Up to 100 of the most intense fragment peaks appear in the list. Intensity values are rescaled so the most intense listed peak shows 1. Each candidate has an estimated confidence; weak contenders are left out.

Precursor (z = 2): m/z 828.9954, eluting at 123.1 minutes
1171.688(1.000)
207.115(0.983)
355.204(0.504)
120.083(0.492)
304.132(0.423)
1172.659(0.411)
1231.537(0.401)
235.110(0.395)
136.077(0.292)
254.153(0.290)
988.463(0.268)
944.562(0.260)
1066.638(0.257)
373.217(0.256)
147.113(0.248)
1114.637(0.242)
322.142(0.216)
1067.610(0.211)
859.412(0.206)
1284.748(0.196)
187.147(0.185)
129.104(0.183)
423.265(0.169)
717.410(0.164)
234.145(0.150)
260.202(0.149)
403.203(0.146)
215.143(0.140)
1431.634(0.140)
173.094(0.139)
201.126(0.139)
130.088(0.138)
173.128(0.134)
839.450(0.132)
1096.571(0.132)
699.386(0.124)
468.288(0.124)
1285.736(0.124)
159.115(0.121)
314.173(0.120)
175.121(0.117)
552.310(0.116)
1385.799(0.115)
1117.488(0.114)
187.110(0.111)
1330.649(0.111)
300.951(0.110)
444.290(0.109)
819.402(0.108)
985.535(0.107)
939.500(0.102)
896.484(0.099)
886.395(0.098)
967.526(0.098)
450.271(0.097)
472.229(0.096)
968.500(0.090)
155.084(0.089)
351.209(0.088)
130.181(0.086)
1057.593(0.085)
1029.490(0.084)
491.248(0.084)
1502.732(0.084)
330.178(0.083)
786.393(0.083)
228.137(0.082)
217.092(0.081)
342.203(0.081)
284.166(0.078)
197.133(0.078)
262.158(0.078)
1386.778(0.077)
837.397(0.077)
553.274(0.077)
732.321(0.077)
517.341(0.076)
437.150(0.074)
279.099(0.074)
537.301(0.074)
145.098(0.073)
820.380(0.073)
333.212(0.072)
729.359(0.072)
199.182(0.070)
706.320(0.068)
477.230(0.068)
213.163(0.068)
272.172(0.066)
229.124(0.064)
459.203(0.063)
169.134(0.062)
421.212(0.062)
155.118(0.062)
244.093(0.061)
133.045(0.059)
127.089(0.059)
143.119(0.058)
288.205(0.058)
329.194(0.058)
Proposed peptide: ATVTIGGINIAEALVSK
Est. probability: 99%
Elemental formula: C73H129N19O24
Theoretical neutral mass: 1655.9458 Da
Matched intensity: 26%
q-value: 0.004
Protein: Staphylococcal nuclease domain-containing protein 1 (SND1, Q7KZF4)
Residues: 441-457
Protein's organism: Homo sapiens
Observed mass: 1655.976 Da
Peptide ends: one end was not made by the enzyme
Peak annotations: 147.11 -> y1, 234.15 -> y2, 333.21 -> y3, 517.34 -> y5, 717.41 -> y7, 1114.64 -> y11, 1171.69 -> y12, 1284.75 -> y13, 1385.80 -> y14, 173.09 -> b2, 129.10 -> y1-H2O, 130.09 -> y1-NH3, 155.08 -> b2-H2O, 254.15 -> b3-H2O, 355.20 -> b4-H2O, 468.29 -> b5-H2O, 145.10 -> a2, 314.17 -> internal-IAE

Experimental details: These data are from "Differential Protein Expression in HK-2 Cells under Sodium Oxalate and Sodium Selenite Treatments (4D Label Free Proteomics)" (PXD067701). Taxon: Homo sapiens. Human proximal tubular HK-2 cells were exposed to sodium oxalate (with sodium selenite also studied) to investigate oxalate-induced injury and ferroptosis by label-free proteomics. These runs hold untreated HK-2 cells and sodium oxalate-treated cells, three replicates each. Recorded for this sample: strain: HK-2; material: cells; treatment: sodium oxalate. Digestion of the proteins employed trypsin. Acquisition details: instrument Q Exactive, fragmentation HCD.